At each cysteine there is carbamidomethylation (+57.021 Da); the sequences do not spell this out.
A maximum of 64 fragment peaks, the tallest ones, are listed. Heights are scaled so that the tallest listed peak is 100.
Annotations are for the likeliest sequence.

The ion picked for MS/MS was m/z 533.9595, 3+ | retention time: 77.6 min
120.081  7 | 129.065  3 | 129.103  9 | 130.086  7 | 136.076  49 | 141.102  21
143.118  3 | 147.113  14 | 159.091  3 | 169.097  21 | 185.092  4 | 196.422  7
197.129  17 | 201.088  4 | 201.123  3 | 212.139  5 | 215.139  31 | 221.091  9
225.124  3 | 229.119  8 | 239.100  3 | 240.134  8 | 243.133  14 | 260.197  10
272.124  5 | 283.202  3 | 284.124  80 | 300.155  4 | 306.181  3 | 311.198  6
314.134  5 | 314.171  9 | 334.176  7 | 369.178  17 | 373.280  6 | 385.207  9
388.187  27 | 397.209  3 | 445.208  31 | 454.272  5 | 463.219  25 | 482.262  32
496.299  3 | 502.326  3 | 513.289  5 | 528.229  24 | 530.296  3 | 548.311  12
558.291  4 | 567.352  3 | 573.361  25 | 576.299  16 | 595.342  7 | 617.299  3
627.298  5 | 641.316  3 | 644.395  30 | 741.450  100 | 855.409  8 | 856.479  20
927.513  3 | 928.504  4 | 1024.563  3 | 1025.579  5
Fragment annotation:
- 147.113: y1
- 260.197: y2
- 373.280: y3
- 502.326: y4
- 573.361: y5
- 644.395: y6
- 741.450: y7
- 856.479: y8
- 927.513: y9
- 1024.563: y10
- 243.133: b2
- 463.219: b4
- 576.299: b5
- 129.103: y1-H2O
- 130.086: y1-NH3
- 225.124: b2-H2O
- 388.187: b3-H2O
- 445.208: b4-H2O
- 558.291: b5-H2O
- 215.139: a2
- 548.311: a5
- 141.102: internal PA-CO
- 169.097: internal PA
- 201.088: internal AE
- 221.091: internal YG
- 240.134: internal PAA
- 272.124: internal AAE
- 284.124: internal PAD
- 314.171: internal AEL
- 334.176: internal IYG
- 369.178: internal PAAE
- 385.207: internal AAEL
- 397.209: internal LPAD
- 482.262: internal PAAEL
- 595.342: internal PAAELI
- 136.076: Imm-Y
Best candidate: EIYGLPADPAAELIK
Reliability: almost certain
Formula: C74H118N16O23
Error: +0.7 ppm
Intensity explained: 82%
Bonds covered: 12 of 14
Protein: Eukaryotic translation initiation factor 3 subunit B (PRT1, A0A8S9A3D2)
Location: 680-694
Order not fixed by the main ion series: E1-I2, Y3-G4

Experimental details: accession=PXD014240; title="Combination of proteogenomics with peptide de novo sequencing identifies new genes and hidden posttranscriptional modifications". The material is from Sordaria macrospora. Proteins were cut into peptides with trypsin.